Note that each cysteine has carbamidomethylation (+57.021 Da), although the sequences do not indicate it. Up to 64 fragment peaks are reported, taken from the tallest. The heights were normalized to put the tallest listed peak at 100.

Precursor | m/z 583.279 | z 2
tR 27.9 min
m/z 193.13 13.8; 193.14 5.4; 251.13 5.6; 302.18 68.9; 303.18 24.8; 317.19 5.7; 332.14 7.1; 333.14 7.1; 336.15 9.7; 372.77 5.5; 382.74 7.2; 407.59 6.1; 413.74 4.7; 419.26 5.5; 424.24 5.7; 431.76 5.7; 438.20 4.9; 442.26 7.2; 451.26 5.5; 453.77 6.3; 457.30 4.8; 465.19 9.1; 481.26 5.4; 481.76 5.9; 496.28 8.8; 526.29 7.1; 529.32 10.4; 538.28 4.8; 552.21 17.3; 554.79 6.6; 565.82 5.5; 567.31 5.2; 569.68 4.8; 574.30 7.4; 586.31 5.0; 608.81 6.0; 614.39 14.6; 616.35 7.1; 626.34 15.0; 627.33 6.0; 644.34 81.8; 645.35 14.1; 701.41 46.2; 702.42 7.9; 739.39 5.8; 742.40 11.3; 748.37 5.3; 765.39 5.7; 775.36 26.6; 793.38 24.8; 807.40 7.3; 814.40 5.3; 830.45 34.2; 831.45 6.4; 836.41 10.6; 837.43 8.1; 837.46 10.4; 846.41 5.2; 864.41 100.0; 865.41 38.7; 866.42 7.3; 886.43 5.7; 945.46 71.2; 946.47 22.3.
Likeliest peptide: GYDESKLAPW
Estimated probability: 99%
Bonds covered: 7 of 9
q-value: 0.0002
Protein's organism: Homo sapiens
Observed mass: 1164.543 Da
Residues whose order the peaks leave open: K6-L7, P9-W10
Identified fragments:
| m/z | ion |
|---|---|
| 302.18 | y2 |
| 614.39 | y5 |
| 701.41 | y6 |
| 830.45 | y7 |
| 945.46 | y8 |
| 554.79 | y9^2 |
| 336.15 | b3 |
| 465.19 | b4 |
| 552.21 | b5 |
| 793.38 | b7 |
| 864.41 | b8 |
| 775.36 | b7-H2O |
| 846.41 | b8-H2O |
| 193.13 | a2 |
| 765.39 | a7 |
| 836.41 | a8 |
| 574.30 | parent-H2O^2 |
| 702.42 | y6 isotope |
| 831.45 | y7 isotope |
| 865.41 | b8 isotope |
| 946.47 | y8 isotope |

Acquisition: Species: Homo sapiens. Conditions of this sample: material: neural retina; clinical group: healthy (no visual impairment). Proteins were proteolysed with chymotrypsin. Source instrument: timsTOF Pro 2. MS2 resolution: low (0.5 m/z tolerance).